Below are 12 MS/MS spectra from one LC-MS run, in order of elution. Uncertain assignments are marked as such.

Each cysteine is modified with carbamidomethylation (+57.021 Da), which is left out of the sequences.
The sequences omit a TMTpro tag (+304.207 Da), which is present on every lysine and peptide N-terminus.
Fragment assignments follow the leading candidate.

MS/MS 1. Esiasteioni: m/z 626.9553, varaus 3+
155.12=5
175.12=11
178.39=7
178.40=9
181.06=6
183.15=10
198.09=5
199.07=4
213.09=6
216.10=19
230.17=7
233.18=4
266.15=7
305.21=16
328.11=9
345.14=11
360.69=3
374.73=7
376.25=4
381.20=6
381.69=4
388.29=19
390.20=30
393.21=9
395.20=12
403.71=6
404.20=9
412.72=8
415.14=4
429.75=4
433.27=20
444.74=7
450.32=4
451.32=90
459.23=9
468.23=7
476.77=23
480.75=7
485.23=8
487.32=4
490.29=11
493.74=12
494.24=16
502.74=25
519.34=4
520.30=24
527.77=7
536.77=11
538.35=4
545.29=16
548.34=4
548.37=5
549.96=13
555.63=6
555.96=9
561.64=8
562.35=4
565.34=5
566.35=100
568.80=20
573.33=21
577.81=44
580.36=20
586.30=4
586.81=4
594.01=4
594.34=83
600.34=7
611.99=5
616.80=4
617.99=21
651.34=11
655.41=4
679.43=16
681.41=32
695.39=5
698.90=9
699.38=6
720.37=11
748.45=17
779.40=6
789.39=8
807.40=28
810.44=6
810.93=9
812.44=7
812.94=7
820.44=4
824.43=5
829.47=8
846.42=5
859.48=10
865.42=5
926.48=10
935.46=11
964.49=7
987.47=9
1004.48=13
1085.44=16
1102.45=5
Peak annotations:
  451.32 y1 +K
  566.35 y2 +D
  679.43 y3 +L
  846.42 y4 +S[Phospho]
  433.27 b1 +Q
  520.30 b2 +S
  651.34 b3 +M
  548.34 y2-H2O
  748.45 y4-H3PO4
  374.73 y4-H3PO4++
  720.37 b4-H3PO4
  807.40 b5-H3PO4
  935.46 b6-H3PO4
  1102.45 b7-H3PO4
  305.21 cleaved tag
Peptide matches:
1) QSMS[Phospho]SQS[Phospho]LDK (85%)
2) QSMSS[Phospho]QS[Phospho]LDK (10%)

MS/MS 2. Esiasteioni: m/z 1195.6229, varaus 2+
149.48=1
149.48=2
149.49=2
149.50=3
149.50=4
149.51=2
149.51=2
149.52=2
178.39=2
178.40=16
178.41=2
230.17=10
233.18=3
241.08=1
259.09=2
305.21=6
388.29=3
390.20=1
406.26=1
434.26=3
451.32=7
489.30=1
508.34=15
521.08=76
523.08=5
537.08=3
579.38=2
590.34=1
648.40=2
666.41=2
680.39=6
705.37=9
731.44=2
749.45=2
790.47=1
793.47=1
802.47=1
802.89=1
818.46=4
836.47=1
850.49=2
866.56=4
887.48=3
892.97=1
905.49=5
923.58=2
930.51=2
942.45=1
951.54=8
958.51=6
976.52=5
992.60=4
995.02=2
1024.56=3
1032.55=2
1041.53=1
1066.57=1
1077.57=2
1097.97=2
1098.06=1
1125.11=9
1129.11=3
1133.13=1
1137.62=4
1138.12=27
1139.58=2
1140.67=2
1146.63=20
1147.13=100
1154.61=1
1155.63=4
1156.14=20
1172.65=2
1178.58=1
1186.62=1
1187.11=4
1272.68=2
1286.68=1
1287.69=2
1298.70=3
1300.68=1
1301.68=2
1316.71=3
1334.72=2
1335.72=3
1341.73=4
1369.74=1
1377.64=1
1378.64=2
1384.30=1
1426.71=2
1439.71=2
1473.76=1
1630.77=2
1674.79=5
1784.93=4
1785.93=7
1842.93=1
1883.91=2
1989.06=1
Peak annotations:
  451.32 y1 +K
  508.34 y2 +G
  680.39 y4 +GD
  793.47 y5 +L
  850.49 y6 +G
  951.54 y7 +T
  1066.57 y8 +D
  434.26 b1 +E
  866.56 b2 +K
  923.58 b3 +G
  1439.71 b7
  1426.71 y12-H3PO4
  992.60 b4-H3PO4
  1341.73 b7-H3PO4
  1784.93 b12-H3PO4
  892.97 b12-H3PO4++
  406.26 a1
  1146.63 precursor-H3PO4++
  1186.62 precursor-H2O++
  1187.11 precursor-NH3++
  305.21 cleaved tag
  1785.93 b12-H3PO4 iso1
Peptide matches:
1) EKGS[Phospho]FSDTGLGDGK (90%)
2) EKGSFS[Phospho]DTGLGDGK (10%)

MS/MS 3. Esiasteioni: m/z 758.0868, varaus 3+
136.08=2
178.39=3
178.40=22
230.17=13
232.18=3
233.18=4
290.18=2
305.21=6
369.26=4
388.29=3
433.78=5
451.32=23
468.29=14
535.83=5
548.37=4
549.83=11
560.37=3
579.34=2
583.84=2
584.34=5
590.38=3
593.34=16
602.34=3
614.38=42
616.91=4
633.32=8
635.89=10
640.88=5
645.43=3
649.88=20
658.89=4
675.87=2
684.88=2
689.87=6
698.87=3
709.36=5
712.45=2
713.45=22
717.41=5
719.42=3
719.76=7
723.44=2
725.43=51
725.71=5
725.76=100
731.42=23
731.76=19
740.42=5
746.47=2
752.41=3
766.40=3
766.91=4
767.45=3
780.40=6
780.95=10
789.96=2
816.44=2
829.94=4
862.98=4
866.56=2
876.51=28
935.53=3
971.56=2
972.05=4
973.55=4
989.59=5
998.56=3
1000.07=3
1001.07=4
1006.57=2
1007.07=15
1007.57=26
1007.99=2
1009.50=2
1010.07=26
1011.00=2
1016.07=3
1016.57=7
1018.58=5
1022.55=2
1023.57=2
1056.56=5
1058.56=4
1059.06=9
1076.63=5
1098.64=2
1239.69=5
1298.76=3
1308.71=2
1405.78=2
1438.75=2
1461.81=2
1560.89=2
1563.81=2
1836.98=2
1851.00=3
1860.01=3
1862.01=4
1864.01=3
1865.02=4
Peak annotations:
  451.32 y1 +K
  614.38 y2 +Y
  713.45 y3 +V
  876.51 y4 +Y
  989.59 y5 +I
  1076.63 y6 +S
  1239.69 y7 +Y
  369.26 b1++ +K
  866.56 b2 +E
  433.78 b2++
  698.87 b6++
  780.40 b7++ +Y
  829.94 b8++ +V
  1308.71 y8-H3PO4
  468.29 b3-H3PO4++
  1098.64 b4-H3PO4
  549.83 b4-H3PO4++
  593.34 b5-H3PO4++
  633.32 b5-H2O++
  1298.76 b6-H3PO4
  649.88 b6-H3PO4++
  689.87 b6-H2O++
  1461.81 b7-H3PO4
  731.42 b7-H3PO4++
  1560.89 b8-H3PO4
  780.95 b8-H3PO4++
  725.43 precursor-H3PO4+++
  752.41 precursor-NH3+++
  136.08 imm Y
  305.21 cleaved tag
  725.76 precursor-H3PO4+++ iso1
Peptide matches:
1) KES[Phospho]YSIYVYK (99%)

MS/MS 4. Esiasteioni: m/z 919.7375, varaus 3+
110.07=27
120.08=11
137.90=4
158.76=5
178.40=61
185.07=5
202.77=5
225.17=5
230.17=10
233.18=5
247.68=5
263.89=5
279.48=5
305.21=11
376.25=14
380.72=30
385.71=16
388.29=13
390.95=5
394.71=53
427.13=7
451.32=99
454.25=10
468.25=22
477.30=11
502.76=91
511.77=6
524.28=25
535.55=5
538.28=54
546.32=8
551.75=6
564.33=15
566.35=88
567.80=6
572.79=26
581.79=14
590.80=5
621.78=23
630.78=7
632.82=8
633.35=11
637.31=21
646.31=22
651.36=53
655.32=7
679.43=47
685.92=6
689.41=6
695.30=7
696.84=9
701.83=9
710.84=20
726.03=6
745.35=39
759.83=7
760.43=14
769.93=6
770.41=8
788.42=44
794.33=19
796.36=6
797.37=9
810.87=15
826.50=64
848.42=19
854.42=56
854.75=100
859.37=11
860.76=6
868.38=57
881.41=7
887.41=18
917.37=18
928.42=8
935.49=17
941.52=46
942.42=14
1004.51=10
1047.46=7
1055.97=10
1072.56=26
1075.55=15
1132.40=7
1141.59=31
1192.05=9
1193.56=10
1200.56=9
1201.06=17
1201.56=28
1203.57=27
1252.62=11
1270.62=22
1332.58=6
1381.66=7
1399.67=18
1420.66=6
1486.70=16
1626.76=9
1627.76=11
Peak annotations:
  451.32 y1 +K
  566.35 y2 +D
  679.43 y3 +L
  826.50 y4 +F
  941.52 y5 +D
  1072.56 y6 +M
  376.25 b1 +A
  477.30 b2 +T
  564.33 b3 +S
  651.36 b4 +S
  788.42 b5 +H
  394.71 b5++
  935.49 b6 +F
  468.25 b6++
  551.75 b7++ +S[Phospho]
  630.78 b9++ +AS
  695.30 b10++ +E
  759.83 b11++ +E
  1141.59 y7-H3PO4
  1270.62 y8-H3PO4
  1399.67 y9-H3PO4
  1486.70 y10-H3PO4
  546.32 b3-H2O
  633.35 b4-H2O
  770.41 b5-H2O
  385.71 b5-H2O++
  1004.51 b7-H3PO4
  502.76 b7-H3PO4++
  1075.55 b8-H3PO4
  538.28 b8-H3PO4++
  581.79 b9-H3PO4++
  621.78 b9-H2O++
  646.31 b10-H3PO4++
  1420.66 b11-H3PO4
  710.84 b11-H3PO4++
  794.33 b12-H3PO4++
  917.37 b14-H3PO4++
  760.43 a5
  110.07 imm H
  120.08 imm F
  305.21 cleaved tag
Peptide matches:
1) ATSSHFS[Phospho]ASEES[Phospho]MDFLDK (99%)

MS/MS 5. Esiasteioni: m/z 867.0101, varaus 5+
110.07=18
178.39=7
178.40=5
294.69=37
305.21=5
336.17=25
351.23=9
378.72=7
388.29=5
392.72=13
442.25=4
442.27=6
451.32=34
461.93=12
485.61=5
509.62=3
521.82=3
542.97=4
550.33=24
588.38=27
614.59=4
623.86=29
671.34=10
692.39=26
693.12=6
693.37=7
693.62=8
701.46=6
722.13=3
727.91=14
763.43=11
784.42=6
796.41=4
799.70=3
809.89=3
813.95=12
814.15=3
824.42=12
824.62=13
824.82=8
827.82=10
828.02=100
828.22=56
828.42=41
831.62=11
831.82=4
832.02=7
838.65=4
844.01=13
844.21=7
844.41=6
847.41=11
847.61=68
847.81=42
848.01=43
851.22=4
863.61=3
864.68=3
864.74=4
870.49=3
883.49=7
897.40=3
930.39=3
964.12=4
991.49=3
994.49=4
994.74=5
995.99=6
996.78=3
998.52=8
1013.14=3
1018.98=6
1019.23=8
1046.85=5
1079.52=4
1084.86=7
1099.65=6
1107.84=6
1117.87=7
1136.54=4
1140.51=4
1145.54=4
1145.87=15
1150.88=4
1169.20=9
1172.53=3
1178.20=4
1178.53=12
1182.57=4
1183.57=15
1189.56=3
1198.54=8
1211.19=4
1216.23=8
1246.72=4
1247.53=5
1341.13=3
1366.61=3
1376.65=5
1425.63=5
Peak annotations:
  451.32 y1 +K
  588.38 y2 +H
  294.69 y2++
  701.46 y3 +L
  351.23 y3++
  521.82 y8++
  1099.65 y9 +G
  550.33 y9++
  1246.72 y10 +F
  623.86 y10++
  692.39 y11++ +H
  461.93 y11+++
  727.91 y12++ +A
  485.61 y12+++
  763.43 y13++ +A
  813.95 y14++ +T
  542.97 y14+++
  870.49 y15++ +L
  442.27 b1 +H
  671.34 b3 +ND
  336.17 b3++
  784.42 b4 +I
  392.72 b4++
  883.49 b5 +V
  442.25 b5++
  998.52 b6 +D
  864.68 b20+++
  1182.57 b8-H3PO4
  1247.53 b20-H3PO4++
  1425.63 b24-H3PO4++
  847.41 precursor-H3PO4^5
  863.61 precursor-NH3^5
  110.07 imm H
  305.21 cleaved tag
Peptide matches:
1) HNDIVDS[Phospho]DS[Phospho]DAEDRGTLSAELTAAHFGGGGGLLHK (30%)
2) HNDIVDSDS[Phospho]DAEDRGTLS[Phospho]AELTAAHFGGGGGLLHK (20%)
3) HNDIVDS[Phospho]DSDAEDRGTLS[Phospho]AELTAAHFGGGGGLLHK (20%)
4) HNDIVDSDS[Phospho]DAEDRGT[Phospho]LSAELTAAHFGGGGGLLHK (10%)

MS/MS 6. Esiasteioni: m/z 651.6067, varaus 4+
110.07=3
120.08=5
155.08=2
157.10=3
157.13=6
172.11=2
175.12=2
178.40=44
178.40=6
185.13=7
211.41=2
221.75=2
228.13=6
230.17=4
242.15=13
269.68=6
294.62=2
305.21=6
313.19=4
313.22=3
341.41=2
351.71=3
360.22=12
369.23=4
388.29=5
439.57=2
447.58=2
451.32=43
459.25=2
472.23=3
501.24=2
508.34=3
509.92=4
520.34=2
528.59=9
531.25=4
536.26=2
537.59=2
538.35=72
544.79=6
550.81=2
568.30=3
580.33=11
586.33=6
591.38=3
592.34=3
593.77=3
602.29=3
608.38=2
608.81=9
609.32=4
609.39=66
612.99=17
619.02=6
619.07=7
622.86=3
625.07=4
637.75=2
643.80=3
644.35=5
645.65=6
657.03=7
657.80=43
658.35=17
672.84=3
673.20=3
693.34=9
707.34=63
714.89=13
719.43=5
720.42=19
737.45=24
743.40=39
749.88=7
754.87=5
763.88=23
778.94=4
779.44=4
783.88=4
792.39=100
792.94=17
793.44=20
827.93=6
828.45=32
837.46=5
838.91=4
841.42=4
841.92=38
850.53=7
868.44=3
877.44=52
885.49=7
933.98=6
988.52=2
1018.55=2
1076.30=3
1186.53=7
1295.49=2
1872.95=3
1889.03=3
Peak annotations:
  451.32 y1 +K
  538.35 y2 +S
  269.68 y2++
  609.39 y3 +A
  737.45 y4 +Q
  369.23 y4++
  850.53 y5 +L
  536.26 b6++
  1186.53 b7 +D
  593.77 b7++
  657.80 b8++ +Q
  707.34 b9++ +V
  763.88 b10++ +I
  792.39 b11++ +G
  841.92 b12++ +V
  877.44 b13++ +A
  933.98 b14++ +L
  520.34 y2-H2O
  591.38 y3-H2O
  719.43 y4-H2O
  720.42 y4-NH3
  360.22 y4-H2O++
  544.79 b7-H3PO4++
  608.81 b8-H3PO4++
  658.35 b9-H3PO4++
  714.89 b10-H3PO4++
  754.87 b10-H2O++
  743.40 b11-H3PO4++
  783.88 b11-NH3++
  792.94 b12-H3PO4++
  828.45 b13-H3PO4++
  868.44 b13-H2O++
  157.10 GV internal
  157.13 AL-CO internal
  185.13 AL internal
  228.13 QV internal
  242.15 LQ internal
  313.19 ALQ internal
  305.21 cleaved tag
  793.44 b12-H3PO4++ iso1
Peptide matches:
1) S[Phospho]NSRLEDQVIGVALQASK (60%)
2) SNS[Phospho]RLEDQVIGVALQASK (40%)

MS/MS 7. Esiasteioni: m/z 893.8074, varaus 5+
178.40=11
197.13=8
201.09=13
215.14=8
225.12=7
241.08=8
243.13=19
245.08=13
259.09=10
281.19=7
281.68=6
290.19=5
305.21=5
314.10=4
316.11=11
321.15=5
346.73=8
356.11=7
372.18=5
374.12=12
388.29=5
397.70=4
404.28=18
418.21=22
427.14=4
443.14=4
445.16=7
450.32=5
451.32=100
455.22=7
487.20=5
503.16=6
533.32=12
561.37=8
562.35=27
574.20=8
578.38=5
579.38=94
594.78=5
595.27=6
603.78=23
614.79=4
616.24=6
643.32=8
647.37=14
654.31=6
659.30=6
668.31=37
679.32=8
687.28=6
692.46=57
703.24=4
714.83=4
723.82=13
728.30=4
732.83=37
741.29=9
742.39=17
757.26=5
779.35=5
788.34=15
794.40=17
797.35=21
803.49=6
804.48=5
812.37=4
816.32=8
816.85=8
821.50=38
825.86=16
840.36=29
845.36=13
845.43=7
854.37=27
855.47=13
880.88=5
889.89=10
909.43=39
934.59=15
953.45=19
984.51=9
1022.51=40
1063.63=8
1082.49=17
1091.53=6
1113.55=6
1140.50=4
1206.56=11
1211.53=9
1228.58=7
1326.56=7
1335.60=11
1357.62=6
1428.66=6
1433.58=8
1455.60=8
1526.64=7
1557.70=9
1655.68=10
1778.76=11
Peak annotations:
  451.32 y1 +K
  579.38 y2 +Q
  290.19 y2++
  692.46 y3 +L
  346.73 y3++
  821.50 y4 +E
  934.59 y5 +L
  1063.63 y6 +E
  404.28 b1 +V
  533.32 b2 +E
  647.37 b3 +N
  794.40 b4 +M[Oxidation]
  909.43 b5 +D
  1022.51 b6 +I
  1433.58 b9 +S[Phospho]DE
  561.37 y2-H2O
  562.35 y2-NH3
  281.68 y2-NH3++
  803.49 y4-H2O
  804.48 y4-NH3
  845.43 b5-CH4SO
  1091.53 b7-H3PO4
  1206.56 b8-H3PO4
  1335.60 b9-H3PO4
  201.09 EA internal
  215.14 LE-CO internal
  225.12 LE-H2O internal
  241.08 EE-H2O internal
  243.13 LE internal
  245.08 DE internal
  259.09 EE internal
  316.11 EEG internal
  356.11 DEE-H2O internal
  372.18 LEE internal
  374.12 DEE internal
  445.16 EEEG internal
  487.20 LEED internal
  503.16 DEEE internal
  305.21 cleaved tag
Peptide matches:
1) VENM[Oxidation]DIS[Phospho]DEEEGGAPPPGS[Phospho]PQVLEEDEAELELQK (90%)

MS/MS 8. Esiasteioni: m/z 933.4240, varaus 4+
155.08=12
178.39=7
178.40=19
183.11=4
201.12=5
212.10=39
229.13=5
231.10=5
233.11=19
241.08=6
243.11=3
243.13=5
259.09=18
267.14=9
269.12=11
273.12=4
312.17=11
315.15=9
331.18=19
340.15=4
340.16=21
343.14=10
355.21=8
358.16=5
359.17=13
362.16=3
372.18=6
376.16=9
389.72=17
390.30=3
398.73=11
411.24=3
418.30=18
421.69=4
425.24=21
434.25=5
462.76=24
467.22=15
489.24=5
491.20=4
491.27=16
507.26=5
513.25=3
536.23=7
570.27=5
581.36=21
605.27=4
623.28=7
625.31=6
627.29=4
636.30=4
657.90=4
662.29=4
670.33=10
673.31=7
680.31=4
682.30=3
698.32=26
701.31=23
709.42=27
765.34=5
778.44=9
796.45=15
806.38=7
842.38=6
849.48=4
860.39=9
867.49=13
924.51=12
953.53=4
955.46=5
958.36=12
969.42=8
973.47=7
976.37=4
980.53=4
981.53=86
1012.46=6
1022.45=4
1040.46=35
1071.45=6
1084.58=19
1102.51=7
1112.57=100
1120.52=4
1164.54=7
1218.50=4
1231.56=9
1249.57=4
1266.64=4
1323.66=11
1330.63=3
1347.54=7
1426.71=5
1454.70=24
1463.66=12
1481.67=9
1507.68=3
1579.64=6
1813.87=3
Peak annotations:
  233.11 y2 +VD
  362.16 y3 +E
  491.20 y4 +E
  1579.64 y16
  418.30 b1 +L
  581.36 b2 +Y
  709.42 b3 +Q
  796.45 b4 +S
  867.49 b5 +A
  924.51 b6 +G
  981.53 b7 +G
  1112.57 b8 +M
  1266.64 b10 +PG
  1323.66 b11 +G
  1454.70 b12 +M
  1481.67 y16-H3PO4
  778.44 b4-H2O
  849.48 b5-H2O
  390.30 a1
  953.53 a7
  1084.58 a8
  1426.71 a12
  212.10 PGG internal
  243.11 GGGA internal
  269.12 PGGG internal
  273.12 SAGG internal
  340.15 EEV-H2O internal
  340.16 PGGGA internal
  343.14 GGMP internal
  358.16 EEV internal
  359.17 PGGF internal
  372.18 IEE internal
  467.22 PPSGGA internal
  513.25 PGGFPG internal
Peptide matches:
1) LYQSAGGMPGGMPGGFPGGGAPPSGGAS[Phospho]SGPTIEEVD (30%)
2) LYQSAGGMPGGMPGGFPGGGAPPSGGASS[Phospho]GPTIEEVD (25%)
3) LYQSAGGMPGGMPGGFPGGGAPPS[Phospho]GGASSGPTIEEVD (25%)
4) LYQSAGGMPGGMPGGFPGGGAPPSGGASSGPT[Phospho]IEEVD (5%)

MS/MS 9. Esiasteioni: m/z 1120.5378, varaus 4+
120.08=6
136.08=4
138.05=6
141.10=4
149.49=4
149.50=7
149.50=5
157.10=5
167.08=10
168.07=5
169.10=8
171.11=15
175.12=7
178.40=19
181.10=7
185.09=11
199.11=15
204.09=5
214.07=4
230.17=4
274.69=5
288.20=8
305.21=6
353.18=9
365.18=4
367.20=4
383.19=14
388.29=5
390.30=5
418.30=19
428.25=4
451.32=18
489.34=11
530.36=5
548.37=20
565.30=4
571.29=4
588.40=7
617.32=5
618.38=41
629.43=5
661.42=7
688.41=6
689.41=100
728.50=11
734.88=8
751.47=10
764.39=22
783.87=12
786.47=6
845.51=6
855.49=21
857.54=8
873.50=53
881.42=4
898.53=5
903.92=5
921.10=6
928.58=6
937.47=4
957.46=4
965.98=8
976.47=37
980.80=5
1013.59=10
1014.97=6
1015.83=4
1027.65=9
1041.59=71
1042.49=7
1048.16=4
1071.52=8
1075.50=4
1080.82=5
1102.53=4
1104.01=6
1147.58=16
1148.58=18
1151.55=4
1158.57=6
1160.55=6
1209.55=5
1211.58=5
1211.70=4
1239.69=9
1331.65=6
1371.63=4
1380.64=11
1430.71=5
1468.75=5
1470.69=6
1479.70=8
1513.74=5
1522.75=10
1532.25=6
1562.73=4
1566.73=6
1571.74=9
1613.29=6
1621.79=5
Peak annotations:
  175.12 y1 +R
  288.20 y2 +L
  617.32 y5 +AEE
  764.39 y6 +F
  976.47 y8 +PD
  1566.73 y13
  783.87 y13++
  1209.55 y21++
  1080.82 y29+++
  418.30 b1 +L
  489.34 b2 +A
  618.38 b3 +E
  689.41 b4 +A
  786.47 b5 +P
  873.50 b6 +S
  1041.59 b8 +PA
  1239.69 b10 +PT
  1158.57 y10-H3PO4
  1468.75 y13-H3PO4
  734.88 y13-H3PO4++
  1075.50 y19-H3PO4++
  1104.01 y20-H3PO4++
  1160.55 y21-H3PO4++
  1380.64 y25-H3PO4++
  1479.70 y27-H3PO4++
  1571.74 y29-H3PO4++
  855.49 b6-H2O
  390.30 a1
  661.42 a4
  845.51 a6
  1013.59 a8
  141.10 AP-CO internal
  157.10 PS-CO internal
  167.08 PS-H2O internal
  169.10 AP internal
  171.11 LG internal
  181.10 PT-H2O internal
  185.09 PS internal
  199.11 PT internal
  353.18 APSP internal
  367.20 PAPT internal
  383.19 PTPS internal
  120.08 imm F
  305.21 cleaved tag
Peptide matches:
1) LAEAPSPAPTPSPTPVEDLGPQTSTS[Phospho]PGRLS[Phospho]PDFAEELR (85%)
2) LAEAPSPAPTPSPTPVEDLGPQTS[Phospho]TSPGRLS[Phospho]PDFAEELR (5%)

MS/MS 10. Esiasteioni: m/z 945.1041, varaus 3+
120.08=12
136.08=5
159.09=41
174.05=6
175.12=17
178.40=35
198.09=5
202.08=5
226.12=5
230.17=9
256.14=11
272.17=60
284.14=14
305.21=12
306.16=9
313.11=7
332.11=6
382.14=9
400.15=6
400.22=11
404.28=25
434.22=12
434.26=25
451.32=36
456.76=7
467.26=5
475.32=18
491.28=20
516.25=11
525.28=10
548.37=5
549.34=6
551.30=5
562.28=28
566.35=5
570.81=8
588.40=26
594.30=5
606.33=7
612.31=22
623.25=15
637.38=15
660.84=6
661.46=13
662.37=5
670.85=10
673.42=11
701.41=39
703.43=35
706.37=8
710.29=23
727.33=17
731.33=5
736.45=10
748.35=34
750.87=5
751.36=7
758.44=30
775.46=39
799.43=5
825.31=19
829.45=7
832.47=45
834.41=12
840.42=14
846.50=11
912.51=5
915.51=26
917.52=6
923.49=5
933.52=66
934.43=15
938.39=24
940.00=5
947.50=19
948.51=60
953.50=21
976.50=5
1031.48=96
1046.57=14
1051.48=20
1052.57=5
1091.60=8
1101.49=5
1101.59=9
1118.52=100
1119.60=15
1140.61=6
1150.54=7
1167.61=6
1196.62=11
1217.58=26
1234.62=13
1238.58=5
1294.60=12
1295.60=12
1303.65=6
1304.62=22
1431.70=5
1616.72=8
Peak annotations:
  175.12 y1 +R
  306.16 y2 +M
  434.22 y3 +Q
  562.28 y4 +Q
  748.35 y5 +W
  934.43 y6 +W
  1031.48 y7 +P
  516.25 y7++
  1118.52 y8 +S
  1217.58 y9 +V
  1304.62 y10 +S
  404.28 b1 +V
  475.32 b2 +A
  588.40 b3 +I
  703.43 b4 +D
  832.47 b5 +E
  933.52 b6 +T
  1119.60 b7 +W
  1234.62 b8 +D
  1616.72 b11 +S[Phospho]QS
  731.33 y5-NH3
  1101.49 y8-NH3
  915.51 b6-H2O
  1101.59 b7-H2O
  1303.65 b9-H3PO4
  1431.70 b10-H3PO4
  1091.60 a7
  256.14 PW-CO internal
  284.14 PW internal
  159.09 imm W
  305.21 cleaved tag
Peptide matches:
1) VAIDETWDS[Phospho]QSVSPWWQQMR (95%)

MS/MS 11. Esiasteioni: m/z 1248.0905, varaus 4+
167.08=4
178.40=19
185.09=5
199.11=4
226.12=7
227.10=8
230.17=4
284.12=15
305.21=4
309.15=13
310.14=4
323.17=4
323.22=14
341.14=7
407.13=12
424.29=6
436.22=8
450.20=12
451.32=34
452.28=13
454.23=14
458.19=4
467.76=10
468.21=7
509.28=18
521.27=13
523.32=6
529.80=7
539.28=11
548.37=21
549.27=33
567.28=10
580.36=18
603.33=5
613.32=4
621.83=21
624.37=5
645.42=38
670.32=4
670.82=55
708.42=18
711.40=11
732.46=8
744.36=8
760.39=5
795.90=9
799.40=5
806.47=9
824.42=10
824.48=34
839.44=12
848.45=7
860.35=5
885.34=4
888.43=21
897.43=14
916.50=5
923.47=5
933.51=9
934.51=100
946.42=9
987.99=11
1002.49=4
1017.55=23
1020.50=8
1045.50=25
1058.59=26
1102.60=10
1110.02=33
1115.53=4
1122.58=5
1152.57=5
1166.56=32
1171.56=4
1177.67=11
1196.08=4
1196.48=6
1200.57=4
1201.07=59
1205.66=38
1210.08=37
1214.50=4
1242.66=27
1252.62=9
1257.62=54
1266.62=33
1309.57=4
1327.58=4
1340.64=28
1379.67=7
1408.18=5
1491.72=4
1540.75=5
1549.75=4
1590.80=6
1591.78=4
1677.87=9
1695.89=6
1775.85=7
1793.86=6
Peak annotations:
  451.32 y1 +K
  580.36 y2 +E
  708.42 y3 +Q
  934.51 y5 +PE
  467.76 y5++
  1115.53 y6 +T[Phospho]
  1340.64 y8 +PQ
  670.82 y8++
  1540.75 y10 +SL
  946.42 y13++ +PSS[Phospho]
  452.28 b1 +F
  523.32 b2 +A
  624.37 b3 +T
  711.40 b4 +S
  824.48 b5 +L
  1058.59 b7 +PH
  529.80 b7++
  1205.66 b8 +F
  603.33 b8++
  760.39 b11++ +PGC
  1590.80 b12 +A
  795.90 b12++
  824.42 b13++ +G
  923.47 b15++ +PT
  987.99 b16++ +E
  1045.50 b17++ +D
  1110.02 b18++ +E
  1166.56 b19++ +L
  1210.08 b20++ +S
  1266.62 b21++ +L
  1379.67 b23++ +PE
  1408.18 b24++ +G
  1549.75 b27++ +PSV
  916.50 y5-H2O
  1017.55 y6-H3PO4
  509.28 y6-H3PO4++
  549.27 y6-H2O++
  1242.66 y8-H3PO4
  621.83 y8-H3PO4++
  1793.86 y13-H3PO4
  897.43 y13-H3PO4++
  806.47 b5-H2O
  1201.07 b20-H2O++
  1257.62 b21-H2O++
  424.29 a1
  1177.67 a8
  167.08 PS-H2O internal
  185.09 PS internal
  199.11 PT internal
  226.12 PQ internal
  227.10 PE internal
  284.12 PEG internal
  407.13 PQT[Phospho] internal
  468.21 PEGPS internal
  567.28 PEGPSV internal
  305.21 cleaved tag
Peptide matches:
1) FATSLPHFPGCAGPTEDELSLPEGPSVPSS[Phospho]SLPQT[Phospho]PEQEK (45%)
2) FATSLPHFPGCAGPTEDELSLPEGPSVPS[Phospho]SSLPQT[Phospho]PEQEK (40%)
3) FATSLPHFPGCAGPTEDELSLPEGPSVPSSS[Phospho]LPQT[Phospho]PEQEK (10%)

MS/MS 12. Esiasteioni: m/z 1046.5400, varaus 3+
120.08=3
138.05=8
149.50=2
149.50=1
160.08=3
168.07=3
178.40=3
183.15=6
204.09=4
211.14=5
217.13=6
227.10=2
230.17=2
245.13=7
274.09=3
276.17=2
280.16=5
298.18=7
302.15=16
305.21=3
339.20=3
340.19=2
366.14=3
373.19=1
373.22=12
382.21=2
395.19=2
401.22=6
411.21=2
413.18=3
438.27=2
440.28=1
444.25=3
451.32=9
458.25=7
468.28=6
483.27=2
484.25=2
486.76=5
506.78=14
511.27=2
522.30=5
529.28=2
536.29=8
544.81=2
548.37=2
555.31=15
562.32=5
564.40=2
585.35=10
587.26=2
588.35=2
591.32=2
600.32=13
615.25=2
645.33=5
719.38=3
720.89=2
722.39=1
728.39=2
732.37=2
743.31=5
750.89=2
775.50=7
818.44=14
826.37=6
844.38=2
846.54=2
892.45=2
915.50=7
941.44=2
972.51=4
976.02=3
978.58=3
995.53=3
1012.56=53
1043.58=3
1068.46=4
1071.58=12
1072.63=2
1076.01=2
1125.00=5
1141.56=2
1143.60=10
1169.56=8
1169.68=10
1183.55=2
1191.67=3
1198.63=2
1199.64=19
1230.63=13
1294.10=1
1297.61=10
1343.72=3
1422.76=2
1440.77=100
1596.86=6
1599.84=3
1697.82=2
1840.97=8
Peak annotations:
  588.35 y6
  719.38 y7 +M
  915.50 y9 +PV
  1012.56 y10 +P
  506.78 y10++
  1143.60 y11 +M
  1230.63 y12 +S
  1343.72 y13 +L
  1440.77 y14 +P
  720.89 y14++
  1596.86 y16 +GV
  1840.97 y18 +PF
  468.28 b1 +Y
  555.31 b2 +S
  1169.56 b8
  1297.61 b9 +Q
  1697.82 b13
  401.22 y8-NH3++
  995.53 y10-NH3
  1422.76 y14-H2O
  976.02 y19-H2O++
  818.44 b5-H3PO4
  972.51 b7-H3PO4
  1071.58 b8-H3PO4
  1199.64 b9-H3PO4
  1599.84 b13-H3PO4
  440.28 a1
  1141.56 a8
  183.15 PL-CO internal
  211.14 PL internal
  217.13 PF-CO internal
  245.13 PF internal
  280.16 PLS-H2O internal
  298.18 PLS internal
  302.15 PFG internal
  373.19 QPF internal
  382.21 PGVQ internal
  413.18 SMPP internal
  615.25 PPS[Phospho]PGV internal
  120.08 imm F
  305.21 cleaved tag
Peptide matches:
1) YSPPS[Phospho]PGVQPFGVPLSMPPVMAAALSR (90%)

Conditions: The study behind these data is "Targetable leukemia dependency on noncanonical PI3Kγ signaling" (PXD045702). The material is from Homo sapiens. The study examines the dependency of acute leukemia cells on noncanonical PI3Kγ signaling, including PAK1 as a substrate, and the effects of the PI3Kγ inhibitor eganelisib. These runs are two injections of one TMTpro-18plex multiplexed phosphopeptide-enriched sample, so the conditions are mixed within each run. Urea lysis, reduction/alkylation, LysC/trypsin digestion, TMTpro-18plex labelling, Fe-NTA phosphopeptide enrichment (mini-phos), StageTip desalting; nanoLC on Accucore C18 column, Orbitrap Fusion Lumos with FAIMSpro, high-resolution MS2. Conditions of this sample: extract: phosphopeptide enrichment (Fe-NTA). Enzyme: trypsin. Fragment spectra were generated by HCD and measured on Orbitrap Fusion Lumos.